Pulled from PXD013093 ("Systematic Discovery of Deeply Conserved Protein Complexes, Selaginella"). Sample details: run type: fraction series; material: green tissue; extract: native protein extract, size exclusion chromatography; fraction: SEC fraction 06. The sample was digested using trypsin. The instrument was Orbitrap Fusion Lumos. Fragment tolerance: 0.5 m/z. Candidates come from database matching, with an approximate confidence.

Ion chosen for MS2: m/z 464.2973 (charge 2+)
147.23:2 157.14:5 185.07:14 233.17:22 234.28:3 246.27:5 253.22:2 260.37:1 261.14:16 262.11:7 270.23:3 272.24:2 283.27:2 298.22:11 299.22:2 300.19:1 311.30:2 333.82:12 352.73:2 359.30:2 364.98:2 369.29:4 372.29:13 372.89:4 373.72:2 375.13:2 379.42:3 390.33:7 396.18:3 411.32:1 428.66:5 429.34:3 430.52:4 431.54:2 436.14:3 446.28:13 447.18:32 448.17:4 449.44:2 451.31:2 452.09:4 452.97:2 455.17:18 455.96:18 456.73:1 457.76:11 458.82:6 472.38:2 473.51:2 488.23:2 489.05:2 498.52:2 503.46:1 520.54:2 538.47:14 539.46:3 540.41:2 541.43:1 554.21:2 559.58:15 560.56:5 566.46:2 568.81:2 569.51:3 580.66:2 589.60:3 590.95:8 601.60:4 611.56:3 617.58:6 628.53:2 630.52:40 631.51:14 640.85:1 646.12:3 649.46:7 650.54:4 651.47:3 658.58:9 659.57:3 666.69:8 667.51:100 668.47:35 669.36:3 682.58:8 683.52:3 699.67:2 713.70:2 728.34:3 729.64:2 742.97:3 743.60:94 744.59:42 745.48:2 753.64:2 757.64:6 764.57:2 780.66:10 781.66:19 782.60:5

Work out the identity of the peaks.
147.23: y1 +K, 246.27: y2 +V, 430.52: y4 +IA, 559.58: y5 +E, 630.52: y6 +A, 743.60: y7 +L, 372.29: y7²⁺, 185.07: b2 +AL, 298.22: b3 +L, 369.29: b4 +A, 498.52: b5 +E, 611.56: b6 +I, 682.58: b7 +A, 781.66: b8 +V, 560.56: y5 iso1, 631.51: y6 iso1, 683.52: b7 iso1, 744.59: y7 iso1, 782.60: b8 iso1

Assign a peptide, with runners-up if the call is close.
ALLAEIAVK (99%)

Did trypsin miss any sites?
No site was missed.

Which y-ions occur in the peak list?
y1, y2, y4, y5, y6 and y7.